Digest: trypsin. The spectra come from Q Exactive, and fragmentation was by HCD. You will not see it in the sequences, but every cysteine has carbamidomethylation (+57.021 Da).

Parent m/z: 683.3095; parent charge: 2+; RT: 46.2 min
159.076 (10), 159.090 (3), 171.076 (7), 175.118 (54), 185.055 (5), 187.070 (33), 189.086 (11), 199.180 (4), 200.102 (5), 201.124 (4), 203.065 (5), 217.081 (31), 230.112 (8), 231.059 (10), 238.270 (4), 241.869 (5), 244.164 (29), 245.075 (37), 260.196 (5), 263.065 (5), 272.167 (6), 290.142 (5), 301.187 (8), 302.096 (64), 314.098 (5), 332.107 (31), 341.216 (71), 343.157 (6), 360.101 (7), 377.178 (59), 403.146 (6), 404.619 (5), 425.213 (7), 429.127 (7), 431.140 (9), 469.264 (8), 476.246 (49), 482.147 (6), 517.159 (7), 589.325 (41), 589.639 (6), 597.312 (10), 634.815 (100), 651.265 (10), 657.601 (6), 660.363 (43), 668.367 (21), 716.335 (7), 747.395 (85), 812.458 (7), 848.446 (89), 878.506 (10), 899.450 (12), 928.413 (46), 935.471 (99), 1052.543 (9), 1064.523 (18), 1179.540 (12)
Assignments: 175.12 -> y1+; 290.14 -> y2+; 377.18 -> y3+; 476.25 -> y4+; 589.33 -> y5+; 660.36 -> y6+; 747.40 -> y7+; 848.45 -> y8+; 935.47 -> y9+; 1064.52 -> y10+; 1179.54 -> y11+; 187.07 -> b2+; 302.10 -> b3+; 431.14 -> b4+; 159.08 -> a2+; 403.15 -> a4+; 171.08 -> int. ST-H2O; 185.06 -> int. SD-H2O; 189.09 -> int. ST; 203.07 -> int. SD; 217.08 -> int. ES; 231.06 -> int. DD; 245.08 -> int. DE; 314.10 -> int. DES-H2O; 332.11 -> int. DES; 360.10 -> int. DDE
Rank 1: ADDESTSALVSDR - confident
PTMs: none | Monoisotopic mass: 1364.6056 Da | Precursor mass error: -0.8 ppm | Share of listed intensity explained: 65% | Observed mass: 1364.604 Da | Order taken from the database: A1-D2